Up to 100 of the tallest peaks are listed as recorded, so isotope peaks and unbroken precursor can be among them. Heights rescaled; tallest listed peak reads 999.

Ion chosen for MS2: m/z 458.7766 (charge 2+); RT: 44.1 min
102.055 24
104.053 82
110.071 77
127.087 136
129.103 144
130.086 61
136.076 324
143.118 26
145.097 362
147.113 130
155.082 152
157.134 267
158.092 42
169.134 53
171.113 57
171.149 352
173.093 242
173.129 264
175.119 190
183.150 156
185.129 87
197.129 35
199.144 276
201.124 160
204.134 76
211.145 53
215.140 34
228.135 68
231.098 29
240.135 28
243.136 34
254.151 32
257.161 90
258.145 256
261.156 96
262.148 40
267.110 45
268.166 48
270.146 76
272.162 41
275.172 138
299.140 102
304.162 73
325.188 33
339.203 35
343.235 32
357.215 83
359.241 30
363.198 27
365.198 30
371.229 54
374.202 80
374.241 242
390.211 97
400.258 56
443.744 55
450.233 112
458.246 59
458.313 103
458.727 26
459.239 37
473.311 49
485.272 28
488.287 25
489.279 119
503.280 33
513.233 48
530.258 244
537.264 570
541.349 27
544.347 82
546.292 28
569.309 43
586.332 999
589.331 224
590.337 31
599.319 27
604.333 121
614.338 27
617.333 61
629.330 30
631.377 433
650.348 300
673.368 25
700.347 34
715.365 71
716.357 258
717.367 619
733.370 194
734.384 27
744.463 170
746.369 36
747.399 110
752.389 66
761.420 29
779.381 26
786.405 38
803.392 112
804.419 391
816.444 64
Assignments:
| m/z | ion |
|---|---|
| 147.113 | y1 |
| 275.172 | y2 |
| 374.241 | y3 |
| 473.311 | y4 |
| 544.347 | y5 |
| 631.377 | y6 |
| 744.463 | y7 |
| 173.093 | b2 |
| 129.103 | y1-18 |
| 130.086 | y1-17 |
| 257.161 | y2-18 |
| 258.145 | y2-17 |
| 357.215 | y3-17 |
| 155.082 | b2-18 |
| 268.166 | b3-18 |
| 145.097 | a2 |
| 254.151 | int(AIS-18) |
| 272.162 | int(AIS) |
| 371.229 | int(ISAV) |
Plausible peptides: {"TAISAVVQK": "99%"}
Elemental formula: C40H73N11O13 | Precursor error: -0.3 ppm | Matched intensity: 23% | Cleavages seen: 7 of 8 | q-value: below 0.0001 | Protein match: Cilia- and flagella-associated protein 206 (g.25793, A0A1B6G3D0) | Residues: 510-518 | Residues whose order the peaks leave open: T1-A2
Apparently also in the isolation window: IGPLSSTSR (2+, m/z 459.26): b2 171.113, y1 175.119, y3 363.198, y4 450.233, y5 537.264, y6 650.348, y7 747.399, y8 804.419

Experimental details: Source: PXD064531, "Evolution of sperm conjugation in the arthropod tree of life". Experimental condition: organism: Cuerna striata; material: spermatostyles (pooled from several males); extract: SDS-PAGE gel slice, in-gel tryptic digest; fraction: gel slice 2. Cleavage enzyme: trypsin. Data acquired on Orbitrap Fusion Lumos.